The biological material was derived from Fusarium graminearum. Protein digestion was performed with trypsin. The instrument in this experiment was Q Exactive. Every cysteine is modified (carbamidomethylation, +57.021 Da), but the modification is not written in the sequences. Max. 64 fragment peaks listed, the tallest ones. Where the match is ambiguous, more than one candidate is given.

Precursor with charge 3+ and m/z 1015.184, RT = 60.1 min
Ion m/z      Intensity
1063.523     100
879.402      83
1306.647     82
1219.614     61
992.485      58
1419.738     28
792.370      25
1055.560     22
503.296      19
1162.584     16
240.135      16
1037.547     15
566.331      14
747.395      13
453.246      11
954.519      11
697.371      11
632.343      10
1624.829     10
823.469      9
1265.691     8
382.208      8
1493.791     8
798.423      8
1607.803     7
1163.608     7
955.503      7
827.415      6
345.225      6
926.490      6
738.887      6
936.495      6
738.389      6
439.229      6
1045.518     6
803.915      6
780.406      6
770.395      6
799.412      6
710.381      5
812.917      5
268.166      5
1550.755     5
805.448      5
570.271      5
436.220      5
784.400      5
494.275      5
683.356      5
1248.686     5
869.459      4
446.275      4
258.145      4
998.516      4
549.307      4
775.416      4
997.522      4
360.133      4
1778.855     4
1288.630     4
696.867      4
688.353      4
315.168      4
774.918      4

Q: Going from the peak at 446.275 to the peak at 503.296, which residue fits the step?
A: Between the peaks lies a gap of 57.021, matching glycine (G), for which the residue mass is 57.021.

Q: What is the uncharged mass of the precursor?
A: The m/z less the proton mass (1.00728), all multiplied by 3, is 3042.530 Da.

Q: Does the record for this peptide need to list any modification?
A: No modification to report.

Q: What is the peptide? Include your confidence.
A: EKPGLNAIMTPLGGGGMLSGVALSCEGTGIR
Reliability: confident

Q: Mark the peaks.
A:
ion	m/z
y3+	345.23
y4+	446.28
y5+	503.30
y6+	632.34
y7+	792.37
y8+	879.40
y9+	992.49
y10+	1063.52
y11+	1162.58
y12+	1219.61
y13+	1306.65
y14+	1419.74
y16+	1607.80
y19+	1778.86
y22++	1045.52
b2+	258.15
b7+	710.38
b8+	823.47
b9+	954.52
b10+	1055.56
b12+	1265.69
b16+	1493.79
b16++	747.40
b17+	1624.83
b17++	812.92
b18++	869.46
y13-H2O+	1288.63
b2-H2O+	240.14
b9-H2O+	936.50
b10-H2O+	1037.55
b16-H2O++	738.39
b16-NH3++	738.89
b17-H2O++	803.92
PGL internal	268.17
SGVA internal	315.17
PGLN internal	382.21
PLGGGG internal	439.23
PGLNA internal	453.25
PGLNAI internal	566.33

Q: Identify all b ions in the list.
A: b2, b7, b8, b9, b10, b12, b16, b17 and b18.

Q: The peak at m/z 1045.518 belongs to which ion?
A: m/z 1045.518 is identified as y22++, representing the last 22 residues (TPLGGGGMLSGVALSCEGTGIR), charge 2+.

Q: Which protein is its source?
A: Tryptophan synthase beta chain-like PALP domain-containing protein (FUG_LOCUS35182, A0A2H3FTP3, Gibberella zeae), residues 237 to 267.